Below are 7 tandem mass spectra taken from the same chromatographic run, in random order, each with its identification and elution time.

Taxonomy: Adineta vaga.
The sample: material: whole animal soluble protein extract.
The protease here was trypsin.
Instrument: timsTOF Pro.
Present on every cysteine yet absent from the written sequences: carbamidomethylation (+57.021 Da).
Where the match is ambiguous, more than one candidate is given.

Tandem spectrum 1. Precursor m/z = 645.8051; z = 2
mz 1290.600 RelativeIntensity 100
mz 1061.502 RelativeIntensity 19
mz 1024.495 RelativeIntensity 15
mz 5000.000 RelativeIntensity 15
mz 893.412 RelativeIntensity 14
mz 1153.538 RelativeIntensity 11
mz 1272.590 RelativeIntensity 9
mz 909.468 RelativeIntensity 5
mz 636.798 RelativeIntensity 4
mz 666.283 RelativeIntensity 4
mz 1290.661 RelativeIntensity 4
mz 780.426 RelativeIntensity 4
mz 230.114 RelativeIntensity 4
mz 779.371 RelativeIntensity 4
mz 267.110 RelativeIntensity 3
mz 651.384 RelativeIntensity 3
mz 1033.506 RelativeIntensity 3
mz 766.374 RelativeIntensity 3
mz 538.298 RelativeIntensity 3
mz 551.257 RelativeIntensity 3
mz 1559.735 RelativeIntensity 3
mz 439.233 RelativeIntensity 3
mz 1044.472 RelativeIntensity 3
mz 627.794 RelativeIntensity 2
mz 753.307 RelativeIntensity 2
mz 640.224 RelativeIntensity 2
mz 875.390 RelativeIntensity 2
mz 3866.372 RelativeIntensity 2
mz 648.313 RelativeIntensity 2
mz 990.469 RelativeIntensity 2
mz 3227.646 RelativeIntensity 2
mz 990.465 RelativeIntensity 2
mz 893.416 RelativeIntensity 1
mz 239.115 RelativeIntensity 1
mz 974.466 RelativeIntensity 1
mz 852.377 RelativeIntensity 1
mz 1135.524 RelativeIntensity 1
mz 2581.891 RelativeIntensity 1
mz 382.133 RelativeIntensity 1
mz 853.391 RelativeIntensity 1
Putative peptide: HEDEELVTYR, confident
Peaks accounted for:
mz 1290.600 RelativeIntensity 100 label parent
mz 1061.502 RelativeIntensity 19 label none
mz 1024.495 RelativeIntensity 15 label y8
mz 5000.000 RelativeIntensity 15 label none
mz 893.412 RelativeIntensity 14 label none
mz 1153.538 RelativeIntensity 11 label y9
mz 1272.590 RelativeIntensity 9 label none
mz 909.468 RelativeIntensity 5 label y7
mz 636.798 RelativeIntensity 4 label parent-H2O^2
mz 666.283 RelativeIntensity 4 label none
mz 1290.661 RelativeIntensity 4 label none
mz 780.426 RelativeIntensity 4 label y6
mz 230.114 RelativeIntensity 4 label none
mz 779.371 RelativeIntensity 4 label none
mz 267.110 RelativeIntensity 3 label b2
mz 651.384 RelativeIntensity 3 label y5
mz 1033.506 RelativeIntensity 3 label none
mz 766.374 RelativeIntensity 3 label none
mz 538.298 RelativeIntensity 3 label y4
mz 551.257 RelativeIntensity 3 label none
mz 1559.735 RelativeIntensity 3 label none
mz 439.233 RelativeIntensity 3 label y3
mz 1044.472 RelativeIntensity 3 label none
mz 627.794 RelativeIntensity 2 label none
mz 753.307 RelativeIntensity 2 label b6
mz 640.224 RelativeIntensity 2 label b5
mz 875.390 RelativeIntensity 2 label none
mz 3866.372 RelativeIntensity 2 label none
mz 648.313 RelativeIntensity 2 label none
mz 990.469 RelativeIntensity 2 label none
mz 3227.646 RelativeIntensity 2 label none
mz 990.465 RelativeIntensity 2 label none
mz 893.416 RelativeIntensity 1 label none
mz 239.115 RelativeIntensity 1 label a2
mz 974.466 RelativeIntensity 1 label none
mz 852.377 RelativeIntensity 1 label b7
mz 1135.524 RelativeIntensity 1 label y9-H2O
mz 2581.891 RelativeIntensity 1 label none
mz 382.133 RelativeIntensity 1 label b3
mz 853.391 RelativeIntensity 1 label none
Recorded at 23.6 min

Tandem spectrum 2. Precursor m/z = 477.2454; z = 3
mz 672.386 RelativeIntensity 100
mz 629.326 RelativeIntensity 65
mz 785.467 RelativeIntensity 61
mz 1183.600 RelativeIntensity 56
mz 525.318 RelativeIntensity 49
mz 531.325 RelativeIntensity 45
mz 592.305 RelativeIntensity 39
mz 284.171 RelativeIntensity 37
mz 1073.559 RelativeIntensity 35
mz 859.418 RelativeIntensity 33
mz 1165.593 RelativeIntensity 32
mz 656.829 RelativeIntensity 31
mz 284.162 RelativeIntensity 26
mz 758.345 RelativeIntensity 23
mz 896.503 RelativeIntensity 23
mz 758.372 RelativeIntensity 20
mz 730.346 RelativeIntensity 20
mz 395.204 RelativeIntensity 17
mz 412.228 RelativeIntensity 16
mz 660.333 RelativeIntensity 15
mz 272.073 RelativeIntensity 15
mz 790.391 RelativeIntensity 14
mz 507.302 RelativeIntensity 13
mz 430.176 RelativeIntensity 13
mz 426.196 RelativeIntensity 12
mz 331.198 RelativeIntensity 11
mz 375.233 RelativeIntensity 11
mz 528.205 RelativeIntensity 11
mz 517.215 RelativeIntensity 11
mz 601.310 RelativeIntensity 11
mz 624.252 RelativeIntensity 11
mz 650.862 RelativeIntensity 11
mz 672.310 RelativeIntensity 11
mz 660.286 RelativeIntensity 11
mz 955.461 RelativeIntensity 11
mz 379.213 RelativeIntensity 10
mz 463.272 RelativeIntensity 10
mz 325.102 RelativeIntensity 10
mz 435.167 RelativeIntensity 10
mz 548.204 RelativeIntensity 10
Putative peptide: VEQCQLFLQHK, confident
Peaks accounted for:
mz 672.386 RelativeIntensity 100 label y5
mz 629.326 RelativeIntensity 65 label none
mz 785.467 RelativeIntensity 61 label y6
mz 1183.600 RelativeIntensity 56 label none
mz 525.318 RelativeIntensity 49 label y4
mz 531.325 RelativeIntensity 45 label none
mz 592.305 RelativeIntensity 39 label none
mz 284.171 RelativeIntensity 37 label y2
mz 1073.559 RelativeIntensity 35 label y8
mz 859.418 RelativeIntensity 33 label none
mz 1165.593 RelativeIntensity 32 label none
mz 656.829 RelativeIntensity 31 label y10-H2O^2
mz 284.162 RelativeIntensity 26 label none
mz 758.345 RelativeIntensity 23 label b6
mz 896.503 RelativeIntensity 23 label y7-NH3
mz 758.372 RelativeIntensity 20 label none
mz 730.346 RelativeIntensity 20 label none
mz 395.204 RelativeIntensity 17 label y3-NH3
mz 412.228 RelativeIntensity 16 label y3
mz 660.333 RelativeIntensity 15 label none
mz 272.073 RelativeIntensity 15 label none
mz 790.391 RelativeIntensity 14 label none
mz 507.302 RelativeIntensity 13 label y4-H2O
mz 430.176 RelativeIntensity 13 label none
mz 426.196 RelativeIntensity 12 label none
mz 331.198 RelativeIntensity 11 label none
mz 375.233 RelativeIntensity 11 label none
mz 528.205 RelativeIntensity 11 label none
mz 517.215 RelativeIntensity 11 label b4
mz 601.310 RelativeIntensity 11 label y9^2
mz 624.252 RelativeIntensity 11 label none
mz 650.862 RelativeIntensity 11 label none
mz 672.310 RelativeIntensity 11 label none
mz 660.286 RelativeIntensity 11 label none
mz 955.461 RelativeIntensity 11 label none
mz 379.213 RelativeIntensity 10 label none
mz 463.272 RelativeIntensity 10 label none
mz 325.102 RelativeIntensity 10 label none
mz 435.167 RelativeIntensity 10 label none
mz 548.204 RelativeIntensity 10 label none
Recorded at 29.0 min

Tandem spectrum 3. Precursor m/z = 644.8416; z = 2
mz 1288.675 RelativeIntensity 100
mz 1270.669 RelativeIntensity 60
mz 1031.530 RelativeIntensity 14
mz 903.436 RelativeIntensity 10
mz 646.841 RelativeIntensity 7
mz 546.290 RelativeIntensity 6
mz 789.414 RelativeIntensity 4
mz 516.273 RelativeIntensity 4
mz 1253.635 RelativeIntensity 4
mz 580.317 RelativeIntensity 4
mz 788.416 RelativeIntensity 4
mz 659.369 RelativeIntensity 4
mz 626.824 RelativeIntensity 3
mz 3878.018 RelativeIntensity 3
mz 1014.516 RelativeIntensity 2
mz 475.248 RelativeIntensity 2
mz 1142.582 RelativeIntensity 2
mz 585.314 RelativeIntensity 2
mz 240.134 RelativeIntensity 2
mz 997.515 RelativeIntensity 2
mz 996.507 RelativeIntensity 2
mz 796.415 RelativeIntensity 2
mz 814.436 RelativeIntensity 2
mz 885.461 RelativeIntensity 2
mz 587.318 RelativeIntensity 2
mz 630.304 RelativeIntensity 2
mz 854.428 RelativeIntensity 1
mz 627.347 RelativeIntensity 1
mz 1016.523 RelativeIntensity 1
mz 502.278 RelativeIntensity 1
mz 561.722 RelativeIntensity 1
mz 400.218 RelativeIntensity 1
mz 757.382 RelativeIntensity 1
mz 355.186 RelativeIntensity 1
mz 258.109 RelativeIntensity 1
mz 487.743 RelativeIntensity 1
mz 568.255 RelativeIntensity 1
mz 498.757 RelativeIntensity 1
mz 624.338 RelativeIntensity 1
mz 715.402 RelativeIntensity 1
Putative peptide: EKKDEIAAEQK, confident
Peaks accounted for:
mz 1288.675 RelativeIntensity 100 label parent
mz 1270.669 RelativeIntensity 60 label none
mz 1031.530 RelativeIntensity 14 label y9
mz 903.436 RelativeIntensity 10 label y8
mz 646.841 RelativeIntensity 7 label none
mz 546.290 RelativeIntensity 6 label y5
mz 789.414 RelativeIntensity 4 label none
mz 516.273 RelativeIntensity 4 label y9^2
mz 1253.635 RelativeIntensity 4 label none
mz 580.317 RelativeIntensity 4 label y10^2
mz 788.416 RelativeIntensity 4 label y7
mz 659.369 RelativeIntensity 4 label y6
mz 626.824 RelativeIntensity 3 label none
mz 3878.018 RelativeIntensity 3 label none
mz 1014.516 RelativeIntensity 2 label b9
mz 475.248 RelativeIntensity 2 label y4
mz 1142.582 RelativeIntensity 2 label b10
mz 585.314 RelativeIntensity 2 label none
mz 240.134 RelativeIntensity 2 label b2-H2O
mz 997.515 RelativeIntensity 2 label b9-H2O M+1
mz 996.507 RelativeIntensity 2 label b9-H2O
mz 796.415 RelativeIntensity 2 label b7-H2O
mz 814.436 RelativeIntensity 2 label b7
mz 885.461 RelativeIntensity 2 label b8
mz 587.318 RelativeIntensity 2 label none
mz 630.304 RelativeIntensity 2 label b5
mz 854.428 RelativeIntensity 1 label none
mz 627.347 RelativeIntensity 1 label none
mz 1016.523 RelativeIntensity 1 label none
mz 502.278 RelativeIntensity 1 label none
mz 561.722 RelativeIntensity 1 label none
mz 400.218 RelativeIntensity 1 label none
mz 757.382 RelativeIntensity 1 label none
mz 355.186 RelativeIntensity 1 label none
mz 258.109 RelativeIntensity 1 label none
mz 487.743 RelativeIntensity 1 label none
mz 568.255 RelativeIntensity 1 label none
mz 498.757 RelativeIntensity 1 label b9-H2O^2
mz 624.338 RelativeIntensity 1 label none
mz 715.402 RelativeIntensity 1 label none
Recorded at 1.4 min

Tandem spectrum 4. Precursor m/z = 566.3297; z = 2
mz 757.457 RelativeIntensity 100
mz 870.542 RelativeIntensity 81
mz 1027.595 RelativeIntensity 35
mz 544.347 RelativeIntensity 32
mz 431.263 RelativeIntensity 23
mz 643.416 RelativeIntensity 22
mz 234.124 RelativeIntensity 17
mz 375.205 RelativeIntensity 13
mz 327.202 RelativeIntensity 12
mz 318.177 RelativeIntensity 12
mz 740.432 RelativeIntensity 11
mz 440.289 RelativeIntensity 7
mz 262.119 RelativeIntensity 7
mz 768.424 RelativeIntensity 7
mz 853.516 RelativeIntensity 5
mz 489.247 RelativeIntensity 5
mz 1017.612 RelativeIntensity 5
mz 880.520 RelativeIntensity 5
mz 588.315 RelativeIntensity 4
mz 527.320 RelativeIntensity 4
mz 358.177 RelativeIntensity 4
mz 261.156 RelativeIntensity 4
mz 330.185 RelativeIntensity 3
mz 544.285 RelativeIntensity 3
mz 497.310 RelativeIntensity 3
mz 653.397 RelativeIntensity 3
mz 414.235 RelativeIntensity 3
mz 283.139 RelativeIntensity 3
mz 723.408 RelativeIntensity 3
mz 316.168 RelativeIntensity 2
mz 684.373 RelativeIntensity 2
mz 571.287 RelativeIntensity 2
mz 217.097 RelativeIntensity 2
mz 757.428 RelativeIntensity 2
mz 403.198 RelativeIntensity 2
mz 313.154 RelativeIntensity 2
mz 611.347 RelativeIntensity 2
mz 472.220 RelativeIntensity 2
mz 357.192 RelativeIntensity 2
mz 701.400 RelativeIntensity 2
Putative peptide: NFINVLLGNK, confident
Peaks accounted for:
mz 757.457 RelativeIntensity 100 label y7
mz 870.542 RelativeIntensity 81 label y8
mz 1027.595 RelativeIntensity 35 label none
mz 544.347 RelativeIntensity 32 label y5
mz 431.263 RelativeIntensity 23 label y4
mz 643.416 RelativeIntensity 22 label y6
mz 234.124 RelativeIntensity 17 label a2
mz 375.205 RelativeIntensity 13 label b3
mz 327.202 RelativeIntensity 12 label internal-INV
mz 318.177 RelativeIntensity 12 label y3
mz 740.432 RelativeIntensity 11 label y7-NH3
mz 440.289 RelativeIntensity 7 label internal-INVL
mz 262.119 RelativeIntensity 7 label b2
mz 768.424 RelativeIntensity 7 label none
mz 853.516 RelativeIntensity 5 label y8-NH3
mz 489.247 RelativeIntensity 5 label b4
mz 1017.612 RelativeIntensity 5 label y9
mz 880.520 RelativeIntensity 5 label none
mz 588.315 RelativeIntensity 4 label b5
mz 527.320 RelativeIntensity 4 label y5-NH3
mz 358.177 RelativeIntensity 4 label b3-NH3
mz 261.156 RelativeIntensity 4 label y2
mz 330.185 RelativeIntensity 3 label none
mz 544.285 RelativeIntensity 3 label none
mz 497.310 RelativeIntensity 3 label none
mz 653.397 RelativeIntensity 3 label none
mz 414.235 RelativeIntensity 3 label y4-NH3
mz 283.139 RelativeIntensity 3 label none
mz 723.408 RelativeIntensity 3 label none
mz 316.168 RelativeIntensity 2 label none
mz 684.373 RelativeIntensity 2 label b6-NH3
mz 571.287 RelativeIntensity 2 label b5-NH3
mz 217.097 RelativeIntensity 2 label none
mz 757.428 RelativeIntensity 2 label none
mz 403.198 RelativeIntensity 2 label none
mz 313.154 RelativeIntensity 2 label none
mz 611.347 RelativeIntensity 2 label none
mz 472.220 RelativeIntensity 2 label b4-NH3
mz 357.192 RelativeIntensity 2 label b3-H2O
mz 701.400 RelativeIntensity 2 label b6
Recorded at 73.7 min

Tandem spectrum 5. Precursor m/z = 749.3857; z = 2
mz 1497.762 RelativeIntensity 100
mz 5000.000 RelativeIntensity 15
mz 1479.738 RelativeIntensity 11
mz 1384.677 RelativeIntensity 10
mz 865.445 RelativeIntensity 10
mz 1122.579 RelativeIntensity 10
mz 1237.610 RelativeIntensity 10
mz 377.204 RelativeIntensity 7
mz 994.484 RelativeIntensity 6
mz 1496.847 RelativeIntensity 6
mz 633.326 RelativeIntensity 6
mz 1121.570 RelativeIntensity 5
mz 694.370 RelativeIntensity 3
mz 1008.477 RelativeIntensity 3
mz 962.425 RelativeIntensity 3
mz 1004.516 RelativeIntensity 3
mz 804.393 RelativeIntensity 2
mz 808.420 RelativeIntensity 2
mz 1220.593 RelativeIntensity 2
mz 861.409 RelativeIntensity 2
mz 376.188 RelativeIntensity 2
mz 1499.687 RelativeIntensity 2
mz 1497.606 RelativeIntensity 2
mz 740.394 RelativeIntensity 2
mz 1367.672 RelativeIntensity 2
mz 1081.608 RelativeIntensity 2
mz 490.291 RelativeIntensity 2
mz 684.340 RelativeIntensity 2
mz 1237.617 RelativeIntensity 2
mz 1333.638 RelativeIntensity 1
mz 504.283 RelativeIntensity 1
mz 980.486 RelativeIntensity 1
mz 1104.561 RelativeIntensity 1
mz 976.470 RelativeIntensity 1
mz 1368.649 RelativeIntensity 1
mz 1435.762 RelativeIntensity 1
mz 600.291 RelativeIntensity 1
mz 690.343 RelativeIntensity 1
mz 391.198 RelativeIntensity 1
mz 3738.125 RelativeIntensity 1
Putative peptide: IFDKEGNGFITEK, confident
Peaks accounted for:
mz 1497.762 RelativeIntensity 100 label parent
mz 5000.000 RelativeIntensity 15 label none
mz 1479.738 RelativeIntensity 11 label none
mz 1384.677 RelativeIntensity 10 label y12
mz 865.445 RelativeIntensity 10 label y8
mz 1122.579 RelativeIntensity 10 label y10
mz 1237.610 RelativeIntensity 10 label y11
mz 377.204 RelativeIntensity 7 label y3
mz 994.484 RelativeIntensity 6 label y9
mz 1496.847 RelativeIntensity 6 label none
mz 633.326 RelativeIntensity 6 label b5
mz 1121.570 RelativeIntensity 5 label b10
mz 694.370 RelativeIntensity 3 label y6
mz 1008.477 RelativeIntensity 3 label b9
mz 962.425 RelativeIntensity 3 label none
mz 1004.516 RelativeIntensity 3 label none
mz 804.393 RelativeIntensity 2 label b7
mz 808.420 RelativeIntensity 2 label y7
mz 1220.593 RelativeIntensity 2 label y11-NH3
mz 861.409 RelativeIntensity 2 label b8
mz 376.188 RelativeIntensity 2 label b3
mz 1499.687 RelativeIntensity 2 label none
mz 1497.606 RelativeIntensity 2 label none
mz 740.394 RelativeIntensity 2 label none
mz 1367.672 RelativeIntensity 2 label none
mz 1081.608 RelativeIntensity 2 label none
mz 490.291 RelativeIntensity 2 label y4
mz 684.340 RelativeIntensity 2 label none
mz 1237.617 RelativeIntensity 2 label none
mz 1333.638 RelativeIntensity 1 label b12-H2O
mz 504.283 RelativeIntensity 1 label b4
mz 980.486 RelativeIntensity 1 label a9
mz 1104.561 RelativeIntensity 1 label y10-H2O
mz 976.470 RelativeIntensity 1 label y9-H2O
mz 1368.649 RelativeIntensity 1 label none
mz 1435.762 RelativeIntensity 1 label none
mz 600.291 RelativeIntensity 1 label none
mz 690.343 RelativeIntensity 1 label b6
mz 391.198 RelativeIntensity 1 label internal-FDK
mz 3738.125 RelativeIntensity 1 label none
Recorded at 38.9 min

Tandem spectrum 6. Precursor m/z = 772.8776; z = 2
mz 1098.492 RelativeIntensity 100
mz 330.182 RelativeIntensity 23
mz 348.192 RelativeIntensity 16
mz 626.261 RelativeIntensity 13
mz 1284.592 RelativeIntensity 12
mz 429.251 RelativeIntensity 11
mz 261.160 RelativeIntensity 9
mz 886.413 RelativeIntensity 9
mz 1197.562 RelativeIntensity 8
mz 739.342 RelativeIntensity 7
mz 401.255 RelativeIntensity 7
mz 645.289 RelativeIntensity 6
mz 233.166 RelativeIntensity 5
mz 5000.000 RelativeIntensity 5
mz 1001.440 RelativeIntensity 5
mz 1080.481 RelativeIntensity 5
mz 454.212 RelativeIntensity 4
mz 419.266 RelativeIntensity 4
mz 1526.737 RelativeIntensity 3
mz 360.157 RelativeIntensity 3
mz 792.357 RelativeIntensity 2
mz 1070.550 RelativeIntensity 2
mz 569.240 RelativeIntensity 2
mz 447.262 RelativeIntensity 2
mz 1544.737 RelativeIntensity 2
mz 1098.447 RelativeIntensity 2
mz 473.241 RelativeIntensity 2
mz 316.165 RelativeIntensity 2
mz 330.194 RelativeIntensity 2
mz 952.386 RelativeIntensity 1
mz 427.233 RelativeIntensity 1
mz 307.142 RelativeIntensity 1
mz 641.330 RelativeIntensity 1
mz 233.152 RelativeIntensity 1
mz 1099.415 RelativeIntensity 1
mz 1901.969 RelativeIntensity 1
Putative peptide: LFSVPDFIGDFCK, confident
Peaks accounted for:
mz 1098.492 RelativeIntensity 100 label y9
mz 330.182 RelativeIntensity 23 label b3-H2O
mz 348.192 RelativeIntensity 16 label b3
mz 626.261 RelativeIntensity 13 label y5
mz 1284.592 RelativeIntensity 12 label y11
mz 429.251 RelativeIntensity 11 label b4-H2O
mz 261.160 RelativeIntensity 9 label b2
mz 886.413 RelativeIntensity 9 label y7
mz 1197.562 RelativeIntensity 8 label y10
mz 739.342 RelativeIntensity 7 label y6
mz 401.255 RelativeIntensity 7 label none
mz 645.289 RelativeIntensity 6 label internal-PDFIGD
mz 233.166 RelativeIntensity 5 label a2
mz 5000.000 RelativeIntensity 5 label none
mz 1001.440 RelativeIntensity 5 label y8
mz 1080.481 RelativeIntensity 5 label y9-H2O
mz 454.212 RelativeIntensity 4 label y3
mz 419.266 RelativeIntensity 4 label a4
mz 1526.737 RelativeIntensity 3 label none
mz 360.157 RelativeIntensity 3 label internal-PDF
mz 792.357 RelativeIntensity 2 label none
mz 1070.550 RelativeIntensity 2 label none
mz 569.240 RelativeIntensity 2 label y4
mz 447.262 RelativeIntensity 2 label b4
mz 1544.737 RelativeIntensity 2 label parent
mz 1098.447 RelativeIntensity 2 label none
mz 473.241 RelativeIntensity 2 label internal-PDFI
mz 316.165 RelativeIntensity 2 label none
mz 330.194 RelativeIntensity 2 label none
mz 952.386 RelativeIntensity 1 label none
mz 427.233 RelativeIntensity 1 label none
mz 307.142 RelativeIntensity 1 label y2
mz 641.330 RelativeIntensity 1 label b6-H2O
mz 233.152 RelativeIntensity 1 label none
mz 1099.415 RelativeIntensity 1 label none
mz 1901.969 RelativeIntensity 1 label none
Recorded at 90.4 min

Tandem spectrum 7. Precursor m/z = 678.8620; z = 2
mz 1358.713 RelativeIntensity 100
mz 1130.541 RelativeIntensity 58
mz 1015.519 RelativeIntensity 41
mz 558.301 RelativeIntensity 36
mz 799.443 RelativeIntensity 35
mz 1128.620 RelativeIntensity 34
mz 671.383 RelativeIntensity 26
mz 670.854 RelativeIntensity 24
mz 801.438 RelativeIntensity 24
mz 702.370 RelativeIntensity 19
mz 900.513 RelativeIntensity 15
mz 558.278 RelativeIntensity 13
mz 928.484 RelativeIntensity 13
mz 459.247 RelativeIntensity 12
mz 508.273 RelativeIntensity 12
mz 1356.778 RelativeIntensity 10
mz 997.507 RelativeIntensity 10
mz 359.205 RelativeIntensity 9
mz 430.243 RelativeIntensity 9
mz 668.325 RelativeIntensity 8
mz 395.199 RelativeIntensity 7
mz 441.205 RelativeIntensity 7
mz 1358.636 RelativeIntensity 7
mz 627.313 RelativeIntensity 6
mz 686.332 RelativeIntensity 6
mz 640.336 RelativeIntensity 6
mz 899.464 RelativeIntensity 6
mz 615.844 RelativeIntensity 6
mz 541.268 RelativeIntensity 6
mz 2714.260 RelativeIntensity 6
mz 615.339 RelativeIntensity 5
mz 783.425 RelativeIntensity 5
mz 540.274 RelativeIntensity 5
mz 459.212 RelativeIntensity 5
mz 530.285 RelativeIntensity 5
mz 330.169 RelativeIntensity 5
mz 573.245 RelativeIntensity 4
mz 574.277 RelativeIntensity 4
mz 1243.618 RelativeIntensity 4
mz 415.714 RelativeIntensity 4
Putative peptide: LIDSEQIQASPR, confident
Peaks accounted for:
mz 1358.713 RelativeIntensity 100 label none
mz 1130.541 RelativeIntensity 58 label y10
mz 1015.519 RelativeIntensity 41 label y9
mz 558.301 RelativeIntensity 36 label y5
mz 799.443 RelativeIntensity 35 label y7
mz 1128.620 RelativeIntensity 34 label none
mz 671.383 RelativeIntensity 26 label y6
mz 670.854 RelativeIntensity 24 label none
mz 801.438 RelativeIntensity 24 label none
mz 702.370 RelativeIntensity 19 label none
mz 900.513 RelativeIntensity 15 label none
mz 558.278 RelativeIntensity 13 label b5
mz 928.484 RelativeIntensity 13 label y8
mz 459.247 RelativeIntensity 12 label none
mz 508.273 RelativeIntensity 12 label none
mz 1356.778 RelativeIntensity 10 label none
mz 997.507 RelativeIntensity 10 label y9-H2O
mz 359.205 RelativeIntensity 9 label y3
mz 430.243 RelativeIntensity 9 label y4
mz 668.325 RelativeIntensity 8 label b6-H2O
mz 395.199 RelativeIntensity 7 label none
mz 441.205 RelativeIntensity 7 label none
mz 1358.636 RelativeIntensity 7 label none
mz 627.313 RelativeIntensity 6 label none
mz 686.332 RelativeIntensity 6 label b6
mz 640.336 RelativeIntensity 6 label none
mz 899.464 RelativeIntensity 6 label none
mz 615.844 RelativeIntensity 6 label none
mz 541.268 RelativeIntensity 6 label y5-NH3
mz 2714.260 RelativeIntensity 6 label none
mz 615.339 RelativeIntensity 5 label none
mz 783.425 RelativeIntensity 5 label none
mz 540.274 RelativeIntensity 5 label b5-H2O
mz 459.212 RelativeIntensity 5 label none
mz 530.285 RelativeIntensity 5 label a5
mz 330.169 RelativeIntensity 5 label none
mz 573.245 RelativeIntensity 4 label none
mz 574.277 RelativeIntensity 4 label none
mz 1243.618 RelativeIntensity 4 label y11
mz 415.714 RelativeIntensity 4 label none
Likely co-fragmented peptide: ETIDVVKDHFR, 2+, precursor 679.86. Ions: b4 at 459.212; y3 at 459.247; y4 at 574.277; y5 at 702.370; y6 at 801.438; y9 at 1128.620
Recorded at 33.5 min